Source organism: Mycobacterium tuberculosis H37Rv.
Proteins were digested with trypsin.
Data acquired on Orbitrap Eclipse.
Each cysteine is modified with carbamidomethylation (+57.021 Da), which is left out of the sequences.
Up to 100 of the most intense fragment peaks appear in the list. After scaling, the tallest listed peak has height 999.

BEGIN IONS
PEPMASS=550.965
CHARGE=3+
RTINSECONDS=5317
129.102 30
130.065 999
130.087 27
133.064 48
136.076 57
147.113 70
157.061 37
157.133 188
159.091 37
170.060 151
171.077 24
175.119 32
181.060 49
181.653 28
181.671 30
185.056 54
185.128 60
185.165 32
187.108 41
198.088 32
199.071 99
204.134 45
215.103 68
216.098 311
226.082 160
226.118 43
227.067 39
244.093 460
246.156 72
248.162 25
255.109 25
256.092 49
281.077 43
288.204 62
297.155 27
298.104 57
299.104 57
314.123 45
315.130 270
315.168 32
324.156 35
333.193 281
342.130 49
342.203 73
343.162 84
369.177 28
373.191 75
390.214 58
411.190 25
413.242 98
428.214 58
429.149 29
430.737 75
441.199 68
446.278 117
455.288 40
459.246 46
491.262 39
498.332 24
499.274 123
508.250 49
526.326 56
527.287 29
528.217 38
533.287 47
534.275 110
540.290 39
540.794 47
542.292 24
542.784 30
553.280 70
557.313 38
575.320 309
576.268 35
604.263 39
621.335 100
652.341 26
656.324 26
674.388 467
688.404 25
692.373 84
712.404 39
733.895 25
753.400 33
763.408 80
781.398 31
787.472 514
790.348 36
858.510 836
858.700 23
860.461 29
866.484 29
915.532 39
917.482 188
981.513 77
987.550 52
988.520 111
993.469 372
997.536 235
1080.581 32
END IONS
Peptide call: AIESGLVDLNVHDLR
Reliability: 90%
Modifications: none
Calculated monoisotopic mass: 1649.8737 Da
Share of listed intensity explained: 7%
Backbone bonds with an ion: 9 of 14
Neutral mass: 1649.873 Da
Order not shown by the fragments: E3-L6, N10-V11, H12-D13
Assignments:
175.119: y1
288.204: y2
540.290: y4
753.400: y6
866.484: y7
981.513: y8
491.262: y8^2
1080.581: y9
540.794: y9^2
527.287: y14^3
185.128: b2
157.133: a2
Probable second peptide in the scan: SVGAVISELAR (2+, m/z 551.32): b2 187.108, y2 246.156, b4 315.168, y6 688.404, y7 787.472, y8 858.510, y9 915.532